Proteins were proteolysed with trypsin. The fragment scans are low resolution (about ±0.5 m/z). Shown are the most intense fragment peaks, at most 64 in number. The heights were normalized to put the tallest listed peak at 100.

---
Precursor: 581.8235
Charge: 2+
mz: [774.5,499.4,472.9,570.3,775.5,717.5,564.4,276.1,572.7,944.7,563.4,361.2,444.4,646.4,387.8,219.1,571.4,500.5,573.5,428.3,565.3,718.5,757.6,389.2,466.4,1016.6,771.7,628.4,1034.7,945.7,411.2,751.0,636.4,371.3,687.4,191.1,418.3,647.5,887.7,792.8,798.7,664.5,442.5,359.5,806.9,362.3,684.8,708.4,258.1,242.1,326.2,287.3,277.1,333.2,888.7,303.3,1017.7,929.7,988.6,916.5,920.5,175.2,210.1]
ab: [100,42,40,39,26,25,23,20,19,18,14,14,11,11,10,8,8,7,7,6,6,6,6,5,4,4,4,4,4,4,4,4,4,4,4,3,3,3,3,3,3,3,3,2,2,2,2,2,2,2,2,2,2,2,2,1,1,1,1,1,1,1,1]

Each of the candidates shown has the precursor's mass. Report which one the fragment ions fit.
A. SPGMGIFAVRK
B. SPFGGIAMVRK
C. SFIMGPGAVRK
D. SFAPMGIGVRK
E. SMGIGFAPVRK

Answer E: SMGIGFAPVRK.

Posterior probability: 0.99
Explained peaks: 191.1: a2 | 219.1: b2 | 258.1: b3-H2O | 276.1: b3 | 359.5: y6++ | 361.2: a4 | 371.3: b4-H2O | 387.8: y7++ | 389.2: b4 | 418.3: a5 | 428.3: b5-H2O | 444.4: y8++ | 472.9: y9++ | 499.4: y4 | 500.5: y4 iso1 | 570.3: y5 | 571.4: y5 iso1 | 572.7: prec-H2O++ | 636.4: a7 | 646.4: b7-H2O | 647.5: b7-H2O iso1 | 664.5: b7 | 717.5: y6 | 718.5: y6 iso1 | 774.5: y7 | 775.5: y7 iso1 | 887.7: y8 | 888.7: y8 iso1 | 944.7: y9 | 945.7: y9 iso1 | 1016.6: b10 | 1017.7: b10 iso1